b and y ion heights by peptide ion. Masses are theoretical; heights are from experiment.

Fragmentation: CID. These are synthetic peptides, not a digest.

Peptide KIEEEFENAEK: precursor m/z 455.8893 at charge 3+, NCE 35
> 147.113	12 <y1>
> 186.118	3 <b3 2+>
> 231.121	6 <y4 2+>
> 242.186	10 <b2>
> 250.639	2 <b4 2+>
> 276.155	13 <y2>
> 295.643	12 <y5 2+>
> 315.161	26 <b5 2+>
> 347.193	17 <y3>
> 369.177	87 <y6 2+>
> 371.229	20 <b3>
> 388.695	24 <b6 2+>
> 433.698	10 <y7 2+>
> 461.235	29 <y4>
> 498.219	10 <y8 2+>
> 500.271	24 <b4>
> 510.238	10 <b8 2+>
> 545.756	15 <b9 2+>
> 562.741	5 <y9 2+>
> 590.278	88 <y5>
> 610.278	33 <b10 2+>
> 619.283	4 <y10 2+>
> 629.314	100 <b5>
> 737.346	33 <y6>
> 776.383	21 <b6>
> 905.425	3 <b7>

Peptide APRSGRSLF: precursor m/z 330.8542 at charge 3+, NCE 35
> 166.086	25 <y1>
> 279.170	4 <y2>
> 313.180	3 <b6 2+>
> 325.198	7 <b3>
> 356.696	7 <b7 2+>
> 412.230	11 <b4>
> 413.238	100 <b8 2+>
> 460.259	69 <y8 2+>

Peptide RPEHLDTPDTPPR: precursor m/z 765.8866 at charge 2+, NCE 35
> 254.161	4 <b2>
> 272.172	1 <y2>
> 369.224	5 <y3>
> 383.204	3 <b3>
> 470.272	89 <y4>
> 520.263	1 <b4>
> 574.788	2 <y10 2+>
> 581.778	3 <b10 2+>
> 585.299	3 <y5>
> 633.347	3 <b5>
> 639.310	1 <y11 2+>
> 678.831	7 <b12 2+>
> 682.352	2 <y6>
> 687.836	9 <y12 2+>
> 748.374	100 <b6>
> 783.400	49 <y7>
> 849.421	3 <b7>
> 898.427	1 <y8>
> 1061.501	83 <b9>
> 1148.569	5 <y10>
> 1162.549	4 <b10>
> 1259.601	2 <b11>
> 1277.612	7 <y11>
> 1374.665	3 <y12>

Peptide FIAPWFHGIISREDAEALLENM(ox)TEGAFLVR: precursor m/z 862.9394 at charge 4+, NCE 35
> 261.160	2 <b2>
> 274.187	6 <y2>
> 332.197	2 <b3>
> 387.271	12 <y3>
> 429.250	2 <b4>
> 518.945	1 <b13 3+>
> 520.266	3 <y9 2+>
> 534.340	25 <y4>
> 535.285	11 <b9 2+>
> 557.288	2 <b14 3+>
> 577.287	8 <y10 2+>
> 580.967	2 <b15 3+>
> 591.827	2 <b10 2+>
> 605.377	9 <y5>
> 615.329	7 <b5>
> 623.981	10 <b16 3+>
> 635.343	2 <b11 2+>
> 641.808	3 <y11 2+>
> 647.660	6 <b17 3+>
> 662.398	44 <y6>
> 685.355	9 <b18 3+>
> 698.350	7 <y12 2+>
> 713.393	5 <b12 2+>
> 723.049	15 <b19 3+>
> 727.360	5 <y19 3+>
> 754.893	5 <y13 2+>
> 756.371	6 <y20 3+>
> 762.397	6 <b6>
> 766.064	19 <b20 3+>
> 777.914	7 <b13 2+>
> 790.411	6 <y14 2+>
> 791.441	30 <y7>
> 794.065	9 <y21 3+>
> 804.078	13 <b21 3+>
> 831.760	14 <y22 3+>
> 835.428	16 <b14 2+>
> 850.767	5 <y23 3+>
> 853.090	31 <b22 3+>
> 870.946	4 <b15 2+>
> 886.772	13 <b23 3+>
> 890.451	3 <y16 2+>
> 892.489	38 <y8>
> 896.453	4 <y24 3+>
> 899.456	4 <b7>
> 929.786	13 <b24 3+>
> 935.468	14 <b16 2+>
> 945.476	6 <y25 3+>
> 948.794	13 <b25 3+>
> 956.478	4 <b8>
> 970.986	45 <b17 2+>
> 972.473	39 <b26 3+>
> 1007.503	8 <y26 3+>
> 1012.486	7 <y18 2+>
> 1021.495	46 <b27 3+>
> 1027.528	100 <b18 2+>
> 1039.524	12 <y9>
> 1059.190	17 <b28 3+>
> 1063.533	12 <y28 3+>
> 1069.562	5 <b9>
> 1084.070	75 <b19 2+>
> 1090.536	6 <y19 2+>
> 1101.227	11 <y29 3+>
> 1148.592	54 <b20 2+>
> 1153.567	14 <y10>
> 1182.646	8 <b10>
> 1190.594	2 <y21 2+>
> 1205.613	18 <b21 2+>
> 1247.136	5 <y22 2+>
> 1269.678	2 <b11>
> 1279.131	9 <b22 2+>
> 1282.610	5 <y11>
> 1329.655	2 <b23 2+>
> 1394.176	2 <b24 2+>
> 1395.694	2 <y12>
> 1422.687	1 <b25 2+>
> 1458.205	3 <b26 2+>
> 1531.740	2 <b27 2+>

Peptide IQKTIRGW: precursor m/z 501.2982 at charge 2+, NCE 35
> 205.097	3 <y1>
> 242.150	46 <b2>
> 262.119	3 <y2>
> 370.245	18 <b3>
> 380.727	26 <y6 2+>
> 399.253	3 <b7 2+>
> 418.220	7 <y3>
> 444.756	15 <y7 2+>
> 471.293	8 <b4>
> 531.304	15 <y4>
> 584.377	1 <b5>
> 632.352	60 <y5>
> 740.478	4 <b6>
> 760.446	100 <y6>
> 797.499	2 <b7>
> 888.505	2 <y7>

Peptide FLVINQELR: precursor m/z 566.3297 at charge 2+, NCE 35
> 175.119	3 <y1>
> 261.160	54 <b2>
> 288.203	9 <y2>
> 360.228	38 <b3>
> 417.246	9 <y3>
> 436.253	20 <y7 2+>
> 473.312	15 <b4>
> 492.795	6 <y8 2+>
> 545.304	16 <y4>
> 587.355	3 <b5>
> 659.347	65 <y5>
> 715.414	3 <b6>
> 772.431	91 <y6>
> 844.456	6 <b7>
> 871.500	100 <y7>
> 957.540	5 <b8>
> 984.584	2 <y8>

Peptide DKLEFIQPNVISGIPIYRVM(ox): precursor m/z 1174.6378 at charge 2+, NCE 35
> 357.213	1 <b3>
> 421.223	2 <y3>
> 486.256	3 <b4>
> 584.286	3 <y4>
> 633.324	4 <b5>
> 746.408	13 <b6>
> 777.930	2 <b14 2+>
> 794.423	54 <y6>
> 858.479	2 <y15 2+>
> 874.467	22 <b7>
> 907.507	3 <y7>
> 964.528	9 <y8>
> 971.520	1 <b8>
> 1042.581	3 <b18 2+>
> 1051.560	22 <y9>
> 1053.077	7 <y18 2+>
> 1085.563	3 <b9>
> 1092.115	14 <b19 2+>
> 1117.124	22 <y19 2+>
> 1164.645	7 <y10>
> 1184.631	3 <b10>
> 1263.713	3 <y11>
> 1297.715	9 <b11>
> 1377.756	4 <y12>
> 1384.747	4 <b12>
> 1441.769	2 <b13>
> 1474.809	100 <y13>
> 1554.853	32 <b14>
> 1602.867	23 <y14>
> 1651.905	3 <b15>
> 1715.951	9 <y15>
> 1764.990	2 <b16>
> 1863.020	6 <y16>
> 1928.053	2 <b17>
> 1992.062	2 <y17>